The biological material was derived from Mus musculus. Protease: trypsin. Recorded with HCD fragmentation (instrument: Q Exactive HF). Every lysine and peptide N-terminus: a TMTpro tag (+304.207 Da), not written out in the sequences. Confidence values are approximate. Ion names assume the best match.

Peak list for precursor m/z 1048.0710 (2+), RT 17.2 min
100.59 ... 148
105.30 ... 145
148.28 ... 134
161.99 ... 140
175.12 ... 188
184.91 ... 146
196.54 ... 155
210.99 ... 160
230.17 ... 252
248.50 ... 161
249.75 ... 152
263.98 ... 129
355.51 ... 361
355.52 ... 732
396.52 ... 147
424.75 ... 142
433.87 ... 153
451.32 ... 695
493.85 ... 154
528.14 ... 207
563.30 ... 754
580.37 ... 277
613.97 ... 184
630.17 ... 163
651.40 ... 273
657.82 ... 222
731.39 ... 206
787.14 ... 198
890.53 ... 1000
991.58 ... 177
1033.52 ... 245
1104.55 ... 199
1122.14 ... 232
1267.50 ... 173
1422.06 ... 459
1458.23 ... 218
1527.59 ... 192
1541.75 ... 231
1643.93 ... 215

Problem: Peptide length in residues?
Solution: 16 amino acid residues.

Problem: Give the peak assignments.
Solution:
- y1 +K, 451.32
- y2 +E, 580.37
- y3 +A, 651.40
- y6 +PAA, 890.53
- y7 +T, 991.58
- b2 +EE, 563.30
- b4 +PA, 731.39
- b8, 1033.52
- b9 +A, 1104.55

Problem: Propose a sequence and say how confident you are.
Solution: EEPASGSAATPAAAEK - near certain